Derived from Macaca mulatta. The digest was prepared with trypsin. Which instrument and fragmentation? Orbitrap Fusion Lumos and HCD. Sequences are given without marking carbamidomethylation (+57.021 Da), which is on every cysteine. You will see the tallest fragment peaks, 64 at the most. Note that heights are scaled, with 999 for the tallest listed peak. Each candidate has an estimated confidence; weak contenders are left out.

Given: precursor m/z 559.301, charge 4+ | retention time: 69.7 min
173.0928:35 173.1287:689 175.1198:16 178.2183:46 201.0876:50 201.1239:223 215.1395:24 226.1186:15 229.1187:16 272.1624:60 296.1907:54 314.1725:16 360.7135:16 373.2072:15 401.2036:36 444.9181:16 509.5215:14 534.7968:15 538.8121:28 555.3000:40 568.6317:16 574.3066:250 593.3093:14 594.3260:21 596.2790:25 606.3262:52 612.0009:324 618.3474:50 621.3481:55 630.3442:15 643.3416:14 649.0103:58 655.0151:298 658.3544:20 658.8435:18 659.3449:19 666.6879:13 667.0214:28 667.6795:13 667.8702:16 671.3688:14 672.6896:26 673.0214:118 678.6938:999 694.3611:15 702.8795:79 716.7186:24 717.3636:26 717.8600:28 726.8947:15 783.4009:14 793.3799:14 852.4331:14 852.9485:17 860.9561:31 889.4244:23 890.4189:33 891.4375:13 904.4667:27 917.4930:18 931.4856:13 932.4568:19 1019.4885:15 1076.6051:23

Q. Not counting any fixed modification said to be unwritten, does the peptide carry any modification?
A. No.

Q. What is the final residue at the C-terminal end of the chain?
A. That is arginine (R).

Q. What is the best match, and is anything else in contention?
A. SLAELGGHLDRHVEEFRLR [almost certain, 99%]

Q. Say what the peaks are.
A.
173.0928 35 internal-AE-CO
173.1287 689 a2
175.1198 16 y1
178.2183 46 unknown
201.0876 50 internal-AE
201.1239 223 b2
215.1395 24 unknown
226.1186 15 unknown
229.1187 16 internal-LD
272.1624 60 b3
296.1907 54 y4++
314.1725 16 internal-LAE
360.7135 16 y5++
373.2072 15 a4
401.2036 36 b4
444.9181 16 unknown
509.5215 14 unknown
534.7968 15 unknown
538.8121 28 unknown
555.3000 40 y13+++
568.6317 16 unknown
574.3066 250 y14+++
593.3093 14 unknown
594.3260 21 unknown
596.2790 25 unknown
606.3262 52 unknown
612.0009 324 y15+++
618.3474 50 unknown
621.3481 55 y9++
630.3442 15 unknown
643.3416 14 unknown
649.0103 58 unknown
655.0151 298 y16+++
658.3544 20 unknown
658.8435 18 unknown
659.3449 19 unknown
666.6879 13 unknown
667.0214 28 unknown
667.6795 13 unknown
667.8702 16 unknown
671.3688 14 unknown
672.6896 26 unknown
673.0214 118 unknown
678.6938 999 y17+++
694.3611 15 unknown
702.8795 79 unknown
716.7186 24 unknown
717.3636 26 unknown
717.8600 28 unknown
726.8947 15 y11-NH3++
783.4009 14 unknown
793.3799 14 unknown
852.4331 14 unknown
852.9485 17 unknown
860.9561 31 y14++
889.4244 23 unknown
890.4189 33 unknown
891.4375 13 unknown
904.4667 27 unknown
917.4930 18 y15++
931.4856 13 unknown
932.4568 19 unknown
1019.4885 15 unknown
1076.6051 23 unknown

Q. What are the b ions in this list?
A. b2, b3 and b4.

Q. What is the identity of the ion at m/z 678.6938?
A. m/z: 678.6938 | Ion: y17+++ | Description: the last 17 residues (AELGGHLDRHVEEFRLR), charge 3+

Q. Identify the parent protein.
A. Apolipoprotein A-IV (APOA4, F7FQN6), residues 288 to 306 (other genes whose proteins hold it: 1).